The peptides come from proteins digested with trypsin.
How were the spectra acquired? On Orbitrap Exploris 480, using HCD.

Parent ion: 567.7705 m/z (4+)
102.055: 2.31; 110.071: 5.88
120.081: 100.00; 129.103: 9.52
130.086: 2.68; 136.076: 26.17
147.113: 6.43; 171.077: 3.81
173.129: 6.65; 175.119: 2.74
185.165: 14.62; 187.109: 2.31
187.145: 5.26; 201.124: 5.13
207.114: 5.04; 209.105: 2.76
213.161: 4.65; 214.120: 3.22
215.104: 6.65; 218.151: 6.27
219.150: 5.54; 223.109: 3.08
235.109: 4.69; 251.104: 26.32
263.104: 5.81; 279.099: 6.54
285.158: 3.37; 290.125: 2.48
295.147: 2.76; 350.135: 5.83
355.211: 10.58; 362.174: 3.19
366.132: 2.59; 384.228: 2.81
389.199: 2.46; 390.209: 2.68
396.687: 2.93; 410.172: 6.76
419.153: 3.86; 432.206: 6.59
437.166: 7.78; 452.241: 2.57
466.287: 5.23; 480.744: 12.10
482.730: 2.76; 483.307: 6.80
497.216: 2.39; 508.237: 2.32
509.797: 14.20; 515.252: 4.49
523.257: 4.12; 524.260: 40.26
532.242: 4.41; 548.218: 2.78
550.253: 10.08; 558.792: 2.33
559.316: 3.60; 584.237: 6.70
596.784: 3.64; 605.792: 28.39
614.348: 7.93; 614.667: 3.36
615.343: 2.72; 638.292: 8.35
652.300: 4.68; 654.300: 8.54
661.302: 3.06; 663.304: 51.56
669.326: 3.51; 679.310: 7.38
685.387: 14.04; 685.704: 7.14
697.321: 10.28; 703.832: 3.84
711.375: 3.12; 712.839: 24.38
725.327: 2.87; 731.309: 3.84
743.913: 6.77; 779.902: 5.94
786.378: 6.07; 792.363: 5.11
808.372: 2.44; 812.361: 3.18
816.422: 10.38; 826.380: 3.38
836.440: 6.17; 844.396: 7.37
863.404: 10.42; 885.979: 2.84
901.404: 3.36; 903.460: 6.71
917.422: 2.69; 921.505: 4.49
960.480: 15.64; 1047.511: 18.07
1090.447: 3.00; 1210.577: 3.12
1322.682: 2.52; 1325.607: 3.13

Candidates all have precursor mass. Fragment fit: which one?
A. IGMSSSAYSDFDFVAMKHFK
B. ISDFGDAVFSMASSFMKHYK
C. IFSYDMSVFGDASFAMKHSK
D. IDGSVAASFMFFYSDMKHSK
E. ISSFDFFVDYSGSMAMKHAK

E
Matches among the b and y ions: 1 for A, 2 for B, 3 for C, 2 for D and 23 for E.

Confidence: very high
What each peak is:
147.11	y1
218.15	y2
355.21	y3
483.31	y4
614.35	y5
685.39	y6
816.42	y7
903.46	y8
960.48	y9
480.74	y9^2
1047.51	y10
524.26	y10^2
1210.58	y11
605.79	y11^2
1325.61	y12
663.30	y12^2
712.84	y13^2
786.38	y14^2
917.42	y16^2
201.12	b2
550.25	b5
697.32	b6
844.40	b7
129.10	y1-H2O
130.09	y1-NH3
515.25	y10-H2O^2
596.78	y11-H2O^2
654.30	y12-H2O^2
703.83	y13-H2O^2
532.24	b5-H2O
679.31	b6-H2O
826.38	b7-H2O
173.13	a2
669.33	a6
187.11	internal VD-CO
207.11	internal SF-CO
209.11	internal HA
215.10	internal VD
223.11	internal YS-CO
235.11	internal SF
251.10	internal YS
263.10	internal FD
279.10	internal DY
295.15	internal FF
350.14	internal SFD
362.17	internal FVD
366.13	internal DYS
410.17	internal FDF
437.17	internal SSFD
110.07	Imm-H
120.08	Imm-F
136.08	Imm-Y